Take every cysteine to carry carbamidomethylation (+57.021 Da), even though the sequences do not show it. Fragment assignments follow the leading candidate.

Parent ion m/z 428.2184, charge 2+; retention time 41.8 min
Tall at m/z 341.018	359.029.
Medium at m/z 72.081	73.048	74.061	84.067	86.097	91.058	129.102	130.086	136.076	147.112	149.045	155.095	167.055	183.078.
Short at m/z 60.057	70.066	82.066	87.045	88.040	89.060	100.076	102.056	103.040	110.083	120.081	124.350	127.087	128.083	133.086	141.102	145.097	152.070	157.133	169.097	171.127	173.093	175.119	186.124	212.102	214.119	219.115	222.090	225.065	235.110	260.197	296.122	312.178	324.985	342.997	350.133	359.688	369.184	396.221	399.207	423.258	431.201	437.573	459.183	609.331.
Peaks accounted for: V immonium (72.081), L/I immonium (86.097), D immonium (88.040), y1-H2O (129.102), y1-NH3 (130.086), Y immonium (136.076), y1 (147.112), a2 (219.115), y2 (260.197), precursor-CH4SO²⁺ (396.221), y3 (423.258), y5 (609.331)
Rank 1: M[Oxidation]VDAYLK
P(correct): 0.50
Other candidates: M[Oxidation]VDAYIK (prob. 0.50)
The I/L forms fit the peaks equally well.
Precursor neutral mass: 854.422 Da

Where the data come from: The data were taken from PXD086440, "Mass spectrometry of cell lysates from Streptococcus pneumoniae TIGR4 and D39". Species in the dataset: Streptococcus pneumoniae TIGR4 and Streptococcus pneumoniae D39. Experimental condition: strain: TIGR4; genotype: wild type; material: cell lysate; extract: size-exclusion fractions 4-5, >10 kDa, SDS-PAGE band. Cleavage enzyme: trypsin. Spectra from Q Exactive HF.